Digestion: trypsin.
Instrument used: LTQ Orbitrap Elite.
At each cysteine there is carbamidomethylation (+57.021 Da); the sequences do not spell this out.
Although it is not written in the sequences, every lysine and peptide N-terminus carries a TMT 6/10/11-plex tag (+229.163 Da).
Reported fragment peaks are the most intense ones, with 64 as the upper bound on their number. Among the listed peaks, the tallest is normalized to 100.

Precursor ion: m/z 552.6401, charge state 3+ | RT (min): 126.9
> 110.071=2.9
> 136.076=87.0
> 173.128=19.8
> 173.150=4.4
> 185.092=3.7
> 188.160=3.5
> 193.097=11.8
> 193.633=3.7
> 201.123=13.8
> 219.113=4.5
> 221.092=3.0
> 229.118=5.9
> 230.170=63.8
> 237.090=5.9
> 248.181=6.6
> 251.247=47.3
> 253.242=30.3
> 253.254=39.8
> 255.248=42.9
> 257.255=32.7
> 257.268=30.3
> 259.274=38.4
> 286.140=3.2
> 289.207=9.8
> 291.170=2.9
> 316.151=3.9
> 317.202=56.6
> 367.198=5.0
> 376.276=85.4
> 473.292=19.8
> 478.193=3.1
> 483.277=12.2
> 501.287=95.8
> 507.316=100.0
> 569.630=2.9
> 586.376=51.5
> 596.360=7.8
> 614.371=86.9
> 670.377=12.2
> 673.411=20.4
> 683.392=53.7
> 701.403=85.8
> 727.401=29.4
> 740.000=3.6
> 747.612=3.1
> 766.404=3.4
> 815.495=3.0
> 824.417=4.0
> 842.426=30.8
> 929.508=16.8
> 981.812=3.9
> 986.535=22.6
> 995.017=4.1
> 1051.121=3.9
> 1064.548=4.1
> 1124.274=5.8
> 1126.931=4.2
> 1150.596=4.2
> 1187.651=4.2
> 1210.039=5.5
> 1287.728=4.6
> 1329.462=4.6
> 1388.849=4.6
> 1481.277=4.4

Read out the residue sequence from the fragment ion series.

A precursor at m/z 552.6401 with charge 3+ means a neutral mass of 1654.898 Da.

y series, C-terminal end first, starting from the mass of water plus a proton (19.018):
y1 376.276: +357.258 = K(+229.16)
y2 507.316: +131.040 = M
y3 670.377: +163.061 = Y
y4 727.401: +57.024 = G
y5 842.426: +115.025 = D
Last y -> MH+ (whole peptide): 813.48 = an unread stretch

b-ion ladder, read starting at the N-terminus, from a single proton (1.007):
b1 317.202: +316.195 = S with the terminal +229.16
b3 501.287: +184.085 = perhaps P + S (order unknown)
b4 614.371: +113.084 = L/I
b5 701.403: +87.032 = S
b7 929.508: +228.105 = perhaps D + L/I, or E + V, or M + P, or N + N (order unknown)
b8 986.535: +57.027 = G
Gap from the last b ion to MH+ - H2O: 651.36 = an unread stretch

b 701.403 plus y 842.426 differs from the neutral mass plus two protons by 113.08 = L/I

These steps get as far as S(184.085 Da)LSLDGYMK, leaving the gaps open. L = Leu or Ile.

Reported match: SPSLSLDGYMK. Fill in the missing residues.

Gap 184.085 -> PS (184.085)
Total: 1654.901 Da calculated, 1654.898 Da from the precursor.

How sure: secure, 99%
Marked peaks:
y1: 376.276
y2: 507.316
y3: 670.377
y4: 727.401
y5: 842.426
b1: 317.202
b3: 501.287
b4: 614.371
b5: 701.403
b7: 929.508
b8: 986.535
y5-H2O: 824.417
b3-H2O: 483.277
b4-H2O: 596.360
b5-H2O: 683.392
a1: 289.207
a3: 473.292
a4: 586.376
a5: 673.411
internal-SL-CO: 173.128
internal-PS: 185.092
internal-GY-CO: 193.097
internal-SL: 201.123
internal-GY: 221.092
internal-LD: 229.118
internal-LDG: 286.140
internal-SLD: 316.151
Imm-Y: 136.076
whole tag: 230.170